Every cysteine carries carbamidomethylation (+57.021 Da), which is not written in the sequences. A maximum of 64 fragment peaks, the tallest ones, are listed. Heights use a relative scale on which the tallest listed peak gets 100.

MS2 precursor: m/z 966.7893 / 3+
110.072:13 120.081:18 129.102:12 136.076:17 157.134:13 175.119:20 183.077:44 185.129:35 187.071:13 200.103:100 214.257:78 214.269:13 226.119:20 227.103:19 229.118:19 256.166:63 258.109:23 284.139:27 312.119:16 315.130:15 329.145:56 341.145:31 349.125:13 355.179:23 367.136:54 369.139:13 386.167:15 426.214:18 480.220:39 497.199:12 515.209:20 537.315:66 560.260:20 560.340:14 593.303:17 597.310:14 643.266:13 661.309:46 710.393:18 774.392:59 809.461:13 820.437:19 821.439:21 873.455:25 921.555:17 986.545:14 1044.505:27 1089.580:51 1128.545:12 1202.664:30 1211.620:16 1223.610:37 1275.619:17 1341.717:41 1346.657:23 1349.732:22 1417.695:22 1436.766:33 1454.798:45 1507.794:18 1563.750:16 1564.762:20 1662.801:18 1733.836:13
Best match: AQEADAGPAPWAASSAAACELVLTTM(+15.99)HR (prob. 0.99)
Modified residues: oxidation on M26 | Calculated mass: 2897.3436 Da | Matched intensity: 46% | Bonds covered: 16 of 27 | Source protein: Rab11 family-interacting protein 5 (RAB11FIP5, Q9BXF6) | Residues: 88-115 | Order not fixed by the main ion series: A1-Q2, A4-D5, A6-G7, P8-A9, P10-A12, S14-A16, C19-E20, T25-H27
Ion assignments: y1+ +R 175.119, y4+ +TM(+15.99)H 560.260, y5+ +T 661.309, y6+ +L 774.392, y7+ +V 873.455, y8+ +L 986.545, y10+ +CE 1275.619, y11+ +A 1346.657, y12+ +A 1417.695, y15+ +SSA 1662.801, y16+ +A 1733.836, y19++ +PWA 1044.505, y21++ +PA 1128.545, b2+ +AQ 200.103, b3+ +E 329.145, b5+ +AD 515.209, b7+ +AG 643.266, y5-CH4SO+ 597.310, y6-CH4SO+ 710.393, y7-CH4SO+ 809.461, y10-CH4SO+ 1211.620, b2-NH3+ 183.077, b3-NH3+ 312.119, b5-H2O+ 497.199, internal AGP 226.119, internal ADA 258.109, internal ADAG 315.130, internal DAGP 341.145, internal APW 355.179, internal APWA 426.214, imm H 110.072

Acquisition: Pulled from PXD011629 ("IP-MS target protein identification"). Recorded for this sample: material: SDS-PAGE gel band of immunoprecipitate; treatment: immunoprecipitation with monoclonal antibody; extract: antibody pull-down, in-gel digest. Protease used: trypsin. Dissociation method: HCD.